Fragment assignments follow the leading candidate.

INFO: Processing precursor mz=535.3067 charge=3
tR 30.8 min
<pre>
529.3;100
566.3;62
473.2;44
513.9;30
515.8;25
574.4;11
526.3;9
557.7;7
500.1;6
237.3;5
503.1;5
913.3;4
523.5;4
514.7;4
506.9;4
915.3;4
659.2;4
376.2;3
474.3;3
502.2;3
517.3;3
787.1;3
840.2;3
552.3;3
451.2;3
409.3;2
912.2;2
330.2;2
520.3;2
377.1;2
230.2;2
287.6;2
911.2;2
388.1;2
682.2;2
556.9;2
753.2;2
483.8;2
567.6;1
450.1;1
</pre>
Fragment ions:
m/z 287.6: y(3)^2
m/z 330.2: b(5)^2
m/z 409.3: y(5)^2
m/z 451.2: b(7)^2
m/z 473.2: y(2)
m/z 474.3: y(2) isotope
m/z 515.8: b(8)^2
m/z 529.3: precursor-H2O^3
m/z 566.3: b(9)^2
m/z 574.4: y(3)
m/z 659.2: b(5)
Interpretation: [TMT6plex]-SSAAIQNETPK[TMT6plex]
How sure: 99%
Modifications: a TMT 6/10/11-plex tag on the N-terminus and a TMT 6/10/11-plex tag on K11 | Elemental formula: C63[13C]8H120N16[15N]2O23 | Calculated mass: 1602.8983 Da | Share of listed intensity explained: 68% | Cleavages seen: 5 of 10 | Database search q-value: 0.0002 | Neutral mass: 1602.898 Da

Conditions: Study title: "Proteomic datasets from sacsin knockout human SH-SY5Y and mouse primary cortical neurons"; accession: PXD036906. Taxon: Mus musculus. Protease: trypsin. Fragmentation by CID. Fragment tolerance: 0.5 m/z.